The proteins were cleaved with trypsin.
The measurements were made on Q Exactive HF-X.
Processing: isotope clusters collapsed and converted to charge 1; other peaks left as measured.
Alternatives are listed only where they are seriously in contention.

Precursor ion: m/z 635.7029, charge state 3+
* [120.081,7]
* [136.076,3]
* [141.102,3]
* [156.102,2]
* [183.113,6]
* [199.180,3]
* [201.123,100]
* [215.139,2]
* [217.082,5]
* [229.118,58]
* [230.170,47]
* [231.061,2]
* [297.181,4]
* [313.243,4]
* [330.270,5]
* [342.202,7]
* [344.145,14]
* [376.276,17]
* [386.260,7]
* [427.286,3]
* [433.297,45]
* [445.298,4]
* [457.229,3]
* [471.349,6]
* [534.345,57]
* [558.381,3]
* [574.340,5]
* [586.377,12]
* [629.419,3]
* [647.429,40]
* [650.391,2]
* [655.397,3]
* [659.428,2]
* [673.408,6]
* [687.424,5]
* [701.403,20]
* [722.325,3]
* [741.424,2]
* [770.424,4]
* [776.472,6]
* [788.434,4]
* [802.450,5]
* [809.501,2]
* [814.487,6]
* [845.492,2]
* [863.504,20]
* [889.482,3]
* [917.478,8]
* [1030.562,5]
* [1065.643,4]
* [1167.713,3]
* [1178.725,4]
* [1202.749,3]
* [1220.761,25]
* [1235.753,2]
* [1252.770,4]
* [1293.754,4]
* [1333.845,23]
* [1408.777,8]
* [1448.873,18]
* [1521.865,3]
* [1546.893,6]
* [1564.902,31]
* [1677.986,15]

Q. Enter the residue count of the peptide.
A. 13 amino acid residues.

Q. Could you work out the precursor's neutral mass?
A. 1904.087 Da, which is the difference m/z − 1.00728 multiplied by 3.

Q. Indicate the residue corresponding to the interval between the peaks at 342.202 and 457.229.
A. The residue mass of aspartate (D) is 115.027, which matches the gap of 115.027.

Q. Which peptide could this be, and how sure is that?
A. DLLDDLK(+229.16)SELTGK(+229.16)
Confidence in the match: high
Also possible: none in contention

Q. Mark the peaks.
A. 376.276 (y1), 433.297 (y2), 534.345 (y3), 647.429 (y4), 776.472 (y5), 863.504 (y6), 1220.761 (y7), 1333.845 (y8), 1448.873 (y9), 229.118 (b2), 342.202 (b3), 457.229 (b4), 629.419 (y4-H2O), 845.492 (y6-H2O), 1202.749 (y7-H2O), 201.123 (a2), 215.139 (internal LT), 217.082 (internal SE), 231.061 (internal DD), 344.145 (internal LDD), 427.286 (internal K(+229.16)S-H2O), 445.298 (internal K(+229.16)S), 471.349 (internal LK(+229.16)), 558.381 (internal LK(+229.16)S), 574.340 (internal K(+229.16)SE), 586.377 (internal DLK(+229.16)), 673.408 (internal DLK(+229.16)S), 687.424 (internal LK(+229.16)SE), 701.403 (internal DDLK(+229.16)), 230.170 (whole tag)

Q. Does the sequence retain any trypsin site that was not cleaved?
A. Uncut after K7; total 1.